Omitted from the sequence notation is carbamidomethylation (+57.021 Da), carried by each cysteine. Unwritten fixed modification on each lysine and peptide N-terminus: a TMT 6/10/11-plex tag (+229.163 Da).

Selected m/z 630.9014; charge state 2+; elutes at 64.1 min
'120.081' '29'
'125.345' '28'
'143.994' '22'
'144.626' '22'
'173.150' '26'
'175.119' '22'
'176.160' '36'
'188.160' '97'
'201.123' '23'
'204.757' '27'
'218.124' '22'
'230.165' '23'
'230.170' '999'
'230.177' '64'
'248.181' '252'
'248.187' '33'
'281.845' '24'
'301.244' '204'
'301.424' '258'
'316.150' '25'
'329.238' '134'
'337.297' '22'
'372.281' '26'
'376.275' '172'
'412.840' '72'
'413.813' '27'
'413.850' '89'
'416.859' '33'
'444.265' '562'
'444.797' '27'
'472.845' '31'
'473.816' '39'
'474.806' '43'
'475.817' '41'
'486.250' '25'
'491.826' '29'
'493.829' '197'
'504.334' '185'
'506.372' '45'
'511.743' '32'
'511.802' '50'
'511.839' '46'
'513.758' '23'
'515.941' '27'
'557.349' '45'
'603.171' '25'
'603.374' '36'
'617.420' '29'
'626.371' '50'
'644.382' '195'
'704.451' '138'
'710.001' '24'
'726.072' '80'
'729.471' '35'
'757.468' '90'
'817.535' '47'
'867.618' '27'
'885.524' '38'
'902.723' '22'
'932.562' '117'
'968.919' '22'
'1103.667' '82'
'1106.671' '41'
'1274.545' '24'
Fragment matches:
230.17	tag ion
301.24	a1
316.15	internal DIS
329.24	b1
376.28	y1
444.27	b2
504.33	y2
557.35	b3
617.42	y3
626.37	b4-H2O
644.38	b4
704.45	y4
729.47	a5
757.47	b5
817.54	y5
885.52	b6
932.56	y6
Suggested sequence: VDISLQK
Estimated confidence: 0.99
Could also be: n/a
Modifications: only the fixed ones; Calculated monoisotopic mass: 1259.7855 Da; Intensity explained: 57%; Protein's organism: Mus musculus

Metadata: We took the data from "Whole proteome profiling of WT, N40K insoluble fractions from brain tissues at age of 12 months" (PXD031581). The sample was taken from Mus musculus. Sample conditions: run type: fraction series; material: hippocampus; time: 12 months of age; extract: RIPA-insoluble fraction (8 M urea, 2% SDS); tmt mix: wild type and N40K transgenic; fraction: 15. enzyme=trypsin. The fragmentation method was HCD, and the measurements were made on Q Exactive HF.